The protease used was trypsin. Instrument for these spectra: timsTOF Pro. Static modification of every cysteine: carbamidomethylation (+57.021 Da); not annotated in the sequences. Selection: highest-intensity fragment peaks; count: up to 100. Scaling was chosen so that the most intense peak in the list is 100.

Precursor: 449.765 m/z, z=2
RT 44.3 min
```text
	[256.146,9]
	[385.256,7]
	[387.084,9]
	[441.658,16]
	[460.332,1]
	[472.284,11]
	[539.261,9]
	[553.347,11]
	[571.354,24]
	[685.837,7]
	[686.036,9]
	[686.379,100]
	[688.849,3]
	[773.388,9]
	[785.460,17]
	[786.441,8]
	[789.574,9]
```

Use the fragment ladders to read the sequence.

The neutral mass of the precursor (m/z 449.765, 2+) is 897.515 Da.

y series, reading in from the C-terminus, initial value water plus a proton (19.018):
y? 385.256: +366.238 = an unread stretch
y? 472.284: +87.028 = S
y? 571.354: +99.070 = V
y? 686.379: +115.025 = D
y? 785.460: +99.081 = V
Delta (MH+ - last y): 113.06 = L/I

Reading, N- to C-terminus: LVDVS[366.238 Da] (unresolved stretches are given as masses). Any L could be I.

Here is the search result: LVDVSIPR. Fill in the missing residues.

IPR accounts for the 366.238 gap (calc. 366.238).
Total: 897.528 Da calculated, 897.515 Da from the precursor.

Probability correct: 99%
Ions assigned:
m/z 385.256: y3
m/z 472.284: y4
m/z 553.347: y5-H2O
m/z 571.354: y5
m/z 686.379: y6
m/z 785.460: y7